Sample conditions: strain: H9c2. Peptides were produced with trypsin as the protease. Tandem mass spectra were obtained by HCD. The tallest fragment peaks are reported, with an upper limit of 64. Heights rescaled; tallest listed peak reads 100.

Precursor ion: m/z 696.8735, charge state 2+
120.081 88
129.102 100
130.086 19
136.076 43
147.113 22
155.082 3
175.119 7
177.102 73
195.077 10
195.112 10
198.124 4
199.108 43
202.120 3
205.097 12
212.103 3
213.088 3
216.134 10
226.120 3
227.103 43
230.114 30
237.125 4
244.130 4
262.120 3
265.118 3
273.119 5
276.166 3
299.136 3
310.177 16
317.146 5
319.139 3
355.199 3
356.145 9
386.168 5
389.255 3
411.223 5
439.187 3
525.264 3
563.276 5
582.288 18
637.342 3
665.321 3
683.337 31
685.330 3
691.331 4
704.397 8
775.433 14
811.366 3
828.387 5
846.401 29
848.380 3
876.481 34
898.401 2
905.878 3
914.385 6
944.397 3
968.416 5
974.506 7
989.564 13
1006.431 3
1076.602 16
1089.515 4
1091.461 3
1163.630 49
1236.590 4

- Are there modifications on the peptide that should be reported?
  No, none to report.

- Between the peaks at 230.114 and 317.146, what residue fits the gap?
  The distance between the peaks is 87.032, which fits the residue mass of serine (S), 87.032.

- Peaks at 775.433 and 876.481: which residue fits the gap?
  Taking the difference yields 101.048, in agreement with threonine (T), residue mass 101.048.

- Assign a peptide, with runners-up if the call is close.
  TQSSLTASEVLTR
Posterior probability: 0.99
Other contenders: none in contention

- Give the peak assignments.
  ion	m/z
y1	175.12
a2	202.12
b2-H2O	212.10
b2-NH3	213.09
b2	230.11
y2	276.17
b3-H2O	299.14
b3	317.15
b4-H2O	386.17
y3	389.26
y12-H2O^2	637.34
y6	704.40
y7	775.43
y8	876.48
y9	989.56
y10	1076.60
y11	1163.63

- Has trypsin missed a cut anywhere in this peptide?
  Zero.